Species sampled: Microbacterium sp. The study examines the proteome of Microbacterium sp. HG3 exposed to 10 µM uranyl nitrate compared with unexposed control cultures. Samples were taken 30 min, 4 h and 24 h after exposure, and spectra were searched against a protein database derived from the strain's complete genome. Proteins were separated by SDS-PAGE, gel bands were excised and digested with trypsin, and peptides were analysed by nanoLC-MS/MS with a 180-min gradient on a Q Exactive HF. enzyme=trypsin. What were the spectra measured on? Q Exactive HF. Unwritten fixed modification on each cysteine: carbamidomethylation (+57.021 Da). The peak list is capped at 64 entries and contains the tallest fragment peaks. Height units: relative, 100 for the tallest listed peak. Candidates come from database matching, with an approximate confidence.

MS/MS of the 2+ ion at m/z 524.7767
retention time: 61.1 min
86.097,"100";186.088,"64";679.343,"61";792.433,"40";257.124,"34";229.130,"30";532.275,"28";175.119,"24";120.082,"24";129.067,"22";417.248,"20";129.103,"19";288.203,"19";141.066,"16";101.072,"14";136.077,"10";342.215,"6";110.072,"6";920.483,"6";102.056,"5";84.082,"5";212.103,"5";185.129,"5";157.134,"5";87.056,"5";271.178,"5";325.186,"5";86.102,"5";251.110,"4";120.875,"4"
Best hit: AGGALFDELR (99%)
Elemental formula: C46H73N13O15; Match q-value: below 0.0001; Precursor neutral mass: 1047.539 Da; Stretches of unproven order: A1-G2
Identified fragments: imm. L/I 86.097, b3 186.088, y5 679.343, y6 792.433, b4 257.124, a4 229.130, y4 532.275, y1 175.119, imm. F 120.082, b2 129.067, y3 417.248, y2 288.203, a2 101.072, y8 920.483, imm. E 102.056, AL internal 185.129, AL-CO internal 157.134, y2-NH3 271.178